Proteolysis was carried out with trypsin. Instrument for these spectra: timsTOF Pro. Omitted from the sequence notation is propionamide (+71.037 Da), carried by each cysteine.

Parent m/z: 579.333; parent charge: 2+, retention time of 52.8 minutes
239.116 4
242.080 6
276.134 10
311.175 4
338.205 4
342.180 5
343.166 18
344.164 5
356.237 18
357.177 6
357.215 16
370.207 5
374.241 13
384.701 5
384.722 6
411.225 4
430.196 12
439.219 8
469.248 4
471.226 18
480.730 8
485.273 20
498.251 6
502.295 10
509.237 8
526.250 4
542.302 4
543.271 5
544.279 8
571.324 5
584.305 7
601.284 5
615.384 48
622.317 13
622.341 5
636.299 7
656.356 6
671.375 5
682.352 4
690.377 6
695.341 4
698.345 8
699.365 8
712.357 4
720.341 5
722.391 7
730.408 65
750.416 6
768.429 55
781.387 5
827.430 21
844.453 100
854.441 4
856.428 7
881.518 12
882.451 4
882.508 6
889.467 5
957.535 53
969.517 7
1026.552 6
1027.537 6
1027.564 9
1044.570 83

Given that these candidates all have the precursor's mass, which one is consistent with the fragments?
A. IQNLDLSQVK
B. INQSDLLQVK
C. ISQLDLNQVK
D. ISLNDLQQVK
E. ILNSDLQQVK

D fits best.

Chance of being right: 99%
Ions assigned:
int(DLQ): 357.177
y3-NH3: 357.215
int(LQQ): 370.207
y3: 374.241
b4-NH3: 411.225
y4-NH3: 485.273
y4: 502.295
b5-NH3: 526.250
b5: 543.271
y5: 615.384
b6: 656.356
y6: 730.408
y7-NH3: 827.430
y7: 844.453
y8: 957.535
y9-H2O: 1026.552
y9-NH3: 1027.537
y9: 1044.570